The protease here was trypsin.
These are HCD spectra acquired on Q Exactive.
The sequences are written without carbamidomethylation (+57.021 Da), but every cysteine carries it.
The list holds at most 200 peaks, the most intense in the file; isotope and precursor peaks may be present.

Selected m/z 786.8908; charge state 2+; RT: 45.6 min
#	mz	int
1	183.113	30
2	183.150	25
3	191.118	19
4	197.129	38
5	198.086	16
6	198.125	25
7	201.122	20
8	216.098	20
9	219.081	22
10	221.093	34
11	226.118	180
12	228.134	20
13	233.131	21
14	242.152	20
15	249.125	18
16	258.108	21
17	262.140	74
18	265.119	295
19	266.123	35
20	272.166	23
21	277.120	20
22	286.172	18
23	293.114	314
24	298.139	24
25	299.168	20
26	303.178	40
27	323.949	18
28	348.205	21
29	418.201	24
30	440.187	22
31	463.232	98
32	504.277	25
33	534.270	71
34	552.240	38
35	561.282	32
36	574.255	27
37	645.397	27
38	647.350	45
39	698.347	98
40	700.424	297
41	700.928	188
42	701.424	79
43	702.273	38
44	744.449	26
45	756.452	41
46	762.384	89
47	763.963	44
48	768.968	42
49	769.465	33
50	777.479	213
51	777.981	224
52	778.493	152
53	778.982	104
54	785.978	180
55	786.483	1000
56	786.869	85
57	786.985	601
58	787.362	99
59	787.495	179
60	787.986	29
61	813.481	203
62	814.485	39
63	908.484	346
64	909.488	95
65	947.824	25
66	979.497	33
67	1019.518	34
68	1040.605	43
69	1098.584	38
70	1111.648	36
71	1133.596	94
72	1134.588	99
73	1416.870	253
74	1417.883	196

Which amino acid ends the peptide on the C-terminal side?
Lysine, written K.

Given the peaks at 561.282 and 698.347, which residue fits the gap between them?
Measured gap 137.065 versus residue mass 137.059: a match to histidine (H).

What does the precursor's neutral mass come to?
First m/z − 1.00728, then × 2: 1571.767 Da.

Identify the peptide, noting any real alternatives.
YEFPQPLHDALDK (0.99)

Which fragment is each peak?
908.48 y8 | 293.11 b2 | 265.12 a2 | 698.35 y6 | 463.23 internal PLHD | 909.49 y8 isotope | 1133.60 y10 | 262.14 y2 | 534.27 internal PLHDA | 647.35 internal PLHDAL | 266.12 a2 isotope | 1019.52 y9-NH3 | 561.28 y5 | 348.21 internal PLH

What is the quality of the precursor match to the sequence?
The error is +3.2 ppm, given a calculated m/z of 786.8883.